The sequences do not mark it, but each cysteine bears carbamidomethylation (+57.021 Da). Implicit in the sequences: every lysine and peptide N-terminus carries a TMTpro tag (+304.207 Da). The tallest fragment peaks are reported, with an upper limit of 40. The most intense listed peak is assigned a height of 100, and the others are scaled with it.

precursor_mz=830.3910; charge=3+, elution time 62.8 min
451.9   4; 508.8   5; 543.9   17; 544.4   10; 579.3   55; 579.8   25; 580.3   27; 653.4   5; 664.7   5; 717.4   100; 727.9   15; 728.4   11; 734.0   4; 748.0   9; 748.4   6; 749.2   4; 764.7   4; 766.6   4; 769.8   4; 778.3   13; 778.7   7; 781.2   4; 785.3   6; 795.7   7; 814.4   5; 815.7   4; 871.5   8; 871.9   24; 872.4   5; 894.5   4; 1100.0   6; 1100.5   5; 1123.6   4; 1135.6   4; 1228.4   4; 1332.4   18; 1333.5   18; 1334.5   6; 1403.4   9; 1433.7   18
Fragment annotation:
- 748.0: y7
- 1332.4: y13
- 1403.4: y14
- 543.9: b8(2+)
- 579.3: b9(2+)
- 727.9: b12(2+)
- 871.9: b15(2+)
- 1333.5: y13+i
First choice: ARLDAALAAPEADGDPEDDADS
P(correct): 90%
Next best: none close
Mods: only the fixed ones
Theoretical neutral mass: 2488.1526 Da
Precursor mass error: -0.6 ppm
Explained intensity: 33%
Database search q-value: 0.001
Organism: Streptomyces formicae
Residues whose order the peaks leave open: A1-A8, P10-A12, D13-D15, P16-S22

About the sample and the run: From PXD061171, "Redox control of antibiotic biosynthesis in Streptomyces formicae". Species sampled: Streptomyces formicae. Experimental condition: material: whole-cell biomass; medium: SFM agar; time: 5 days growth. Digestion: trypsin. Instrument: Orbitrap Eclipse (fragmentation by CID). Fragments were measured at unit resolution, so match them within 0.5 m/z.